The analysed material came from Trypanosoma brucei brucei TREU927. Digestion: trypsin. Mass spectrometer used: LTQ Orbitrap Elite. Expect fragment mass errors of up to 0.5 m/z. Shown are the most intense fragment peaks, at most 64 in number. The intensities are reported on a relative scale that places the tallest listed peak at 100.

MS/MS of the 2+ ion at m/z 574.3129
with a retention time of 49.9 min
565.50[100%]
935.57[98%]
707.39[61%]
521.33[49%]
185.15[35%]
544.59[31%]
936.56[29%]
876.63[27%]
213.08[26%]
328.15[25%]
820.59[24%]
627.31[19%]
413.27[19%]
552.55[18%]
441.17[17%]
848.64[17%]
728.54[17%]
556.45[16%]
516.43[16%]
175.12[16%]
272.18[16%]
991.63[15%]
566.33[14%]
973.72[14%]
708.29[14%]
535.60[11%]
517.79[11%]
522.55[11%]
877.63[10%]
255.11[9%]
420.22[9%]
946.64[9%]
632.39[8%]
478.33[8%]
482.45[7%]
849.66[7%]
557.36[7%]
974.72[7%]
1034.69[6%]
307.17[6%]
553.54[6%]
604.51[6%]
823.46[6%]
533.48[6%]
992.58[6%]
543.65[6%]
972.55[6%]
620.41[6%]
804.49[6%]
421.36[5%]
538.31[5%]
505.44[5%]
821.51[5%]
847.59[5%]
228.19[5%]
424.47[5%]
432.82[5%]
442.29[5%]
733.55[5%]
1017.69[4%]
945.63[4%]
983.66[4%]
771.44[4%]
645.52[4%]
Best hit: LVDLWTIC(cam)K
How sure: 99%
Other possibilities: none close
Intensity explained: 59%; Bond coverage: 7 of 8; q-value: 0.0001; Protein: Uncharacterized protein (TB927.1.1390, Q4GZ80); Order taken from the database: C8-K9
Peak annotations: 185.15 [a2]; 213.08 [b2]; 307.17 [y2]; 328.15 [b3]; 413.27 [a4]; 420.22 [y3]; 441.17 [b4]; 442.29 [b4 M+1]; 517.79 [y8^2+]; 521.33 [y4]; 565.50 [prec-H2O^2+]; 627.31 [b5]; 707.39 [y5]; 708.29 [y5 M+1]; 728.54 [b6]; 820.59 [y6]; 821.51 [y6 M+1]; 823.46 [b7-H2O]; 935.57 [y7]; 936.56 [y7 M+1]; 983.66 [b8-H2O]; 1034.69 [y8]